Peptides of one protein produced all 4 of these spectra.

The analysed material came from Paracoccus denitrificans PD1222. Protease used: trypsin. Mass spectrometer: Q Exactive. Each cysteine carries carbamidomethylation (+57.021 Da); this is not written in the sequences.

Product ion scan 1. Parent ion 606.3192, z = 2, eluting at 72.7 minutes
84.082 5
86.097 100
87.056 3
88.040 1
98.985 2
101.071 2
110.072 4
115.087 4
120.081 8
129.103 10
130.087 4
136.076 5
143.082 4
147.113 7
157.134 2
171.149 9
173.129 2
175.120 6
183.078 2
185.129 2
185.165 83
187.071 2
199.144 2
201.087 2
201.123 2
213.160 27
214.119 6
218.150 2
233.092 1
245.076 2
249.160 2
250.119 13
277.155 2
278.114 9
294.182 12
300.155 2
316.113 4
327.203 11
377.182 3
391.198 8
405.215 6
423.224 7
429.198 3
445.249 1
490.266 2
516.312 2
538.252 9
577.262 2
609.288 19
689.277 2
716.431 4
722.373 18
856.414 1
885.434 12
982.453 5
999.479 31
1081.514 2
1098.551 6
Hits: {"IVNYLADEFK": "99%"}
Fragment annotation: immonium K-NH3 84.082; immonium L/I 86.097; immonium N 87.056; immonium D 88.040; immonium F 120.081; y1-H2O 129.103; y1-NH3 130.087; immonium Y 136.076; y1 147.113; internal LA-CO 157.134; internal LA 185.129; a2 185.165; internal AD 187.071; b2 213.160; internal VN 214.119; internal DE 245.076; internal NY-CO 250.119; y2-NH3 277.155; internal NY 278.114; y2 294.182; internal LAD 300.155; internal ADE 316.113; b3 327.203; internal VNY 377.182; internal NYL 391.198; y3-H2O 405.215; y3 423.224; internal LADE 429.198; b4 490.266; y4 538.252; y5 609.288; y6 722.373; y7 885.434; y8-NH3 982.453; y8 999.479; y9-NH3 1081.514; y9 1098.551

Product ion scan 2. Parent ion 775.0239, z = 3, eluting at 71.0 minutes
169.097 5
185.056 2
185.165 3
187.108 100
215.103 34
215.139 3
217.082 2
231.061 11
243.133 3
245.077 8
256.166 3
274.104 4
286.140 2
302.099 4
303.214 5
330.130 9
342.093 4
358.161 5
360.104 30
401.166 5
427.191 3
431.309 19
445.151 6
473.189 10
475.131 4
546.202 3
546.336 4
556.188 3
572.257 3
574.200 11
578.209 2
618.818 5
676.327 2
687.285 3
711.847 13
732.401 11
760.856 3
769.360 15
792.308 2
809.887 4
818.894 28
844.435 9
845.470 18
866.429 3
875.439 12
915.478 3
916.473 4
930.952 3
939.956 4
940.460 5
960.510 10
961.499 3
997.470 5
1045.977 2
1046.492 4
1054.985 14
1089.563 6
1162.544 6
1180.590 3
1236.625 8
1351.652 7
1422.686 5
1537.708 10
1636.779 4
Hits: {"DVDDEIVDADFEDLGEDKRK": "99%"}
Fragment annotation: a2 187.108; b2 215.103; internal EI-CO 215.139; internal DE-CO 217.082; internal DD 231.061; internal EI 243.133; internal DE 245.077; internal VDA 286.140; internal DAD 302.099; y2 303.214; b3 330.130; internal DDE-H2O 342.093; internal DEI 358.161; internal DDE 360.104; internal VDAD 401.166; y3 431.309; internal DDEI 473.189; a5 546.202; y4 546.336; b5-H2O 556.188; b5 574.200; y10++ 618.818; y11++ 676.327; b6 687.285; y12++ 711.847; y6 732.401; y13++ 769.360; y14-H2O++ 809.887; y14++ 818.894; y15-H2O++ 866.429; y15++ 875.439; y16-H2O++ 930.952; y16++ 939.956; y16++ 13C 940.460; y8 960.510; y17++ 997.470; y18-H2O++ 1045.977; y18++ 1054.985; y9 1089.563; y10 1236.625; y11 1351.652; y12 1422.686; y13 1537.708; y14 1636.779

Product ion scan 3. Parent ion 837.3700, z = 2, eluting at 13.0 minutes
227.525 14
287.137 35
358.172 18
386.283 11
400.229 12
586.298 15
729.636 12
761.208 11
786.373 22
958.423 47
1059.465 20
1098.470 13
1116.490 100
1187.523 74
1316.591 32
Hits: {"ASQAEAGTGDAEGEAGPR": "99%"}
Fragment annotation: b3 287.137; b4 358.172; y4 400.229; y6 586.298; y8 786.373; y10 958.423; y11 1059.465; y12-H2O 1098.470; y12 1116.490; y13 1187.523; y14 1316.591

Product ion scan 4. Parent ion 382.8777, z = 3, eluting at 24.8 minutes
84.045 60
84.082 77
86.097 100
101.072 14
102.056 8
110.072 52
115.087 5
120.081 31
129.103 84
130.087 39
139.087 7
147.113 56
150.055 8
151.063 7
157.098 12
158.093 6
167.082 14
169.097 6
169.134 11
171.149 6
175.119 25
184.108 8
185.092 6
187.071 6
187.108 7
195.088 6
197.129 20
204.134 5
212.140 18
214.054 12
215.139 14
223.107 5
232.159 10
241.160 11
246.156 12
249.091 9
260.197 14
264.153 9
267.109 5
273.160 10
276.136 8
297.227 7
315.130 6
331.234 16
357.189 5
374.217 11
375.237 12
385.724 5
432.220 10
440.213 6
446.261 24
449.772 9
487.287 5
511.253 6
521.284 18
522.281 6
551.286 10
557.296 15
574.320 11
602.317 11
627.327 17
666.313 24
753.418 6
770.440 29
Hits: {"TM(+15.99)KPVQDALK": "99%"}
Fragment annotation: immonium Q-NH3 84.045; immonium K-NH3 84.082; immonium L/I 86.097; immonium Q 101.072; y1-H2O 129.103; y1-NH3 130.087; y1 147.113; b2-CH4SO 185.092; b2 249.091; y2 260.197; internal QDA 315.130; y3 331.234; y7++ 385.724; internal PVQD 440.213; y4 446.261; y8++ 449.772; internal PVQDA 511.253; y5-NH3 557.296; y5 574.320; y7-NH3 753.418; y7 770.440

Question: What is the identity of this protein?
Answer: Chaperone protein DnaK (dnaK, A1B4E9).

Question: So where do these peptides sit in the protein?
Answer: IVNYLADEFK (230-239), TMKPVQDALK (312-321), ASQAEAGTGDAEGEAGPR (601-618), DVDDEIVDADFEDLGEDKRK (619-638).

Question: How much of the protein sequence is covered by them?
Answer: Coverage 9% (58/638 residues).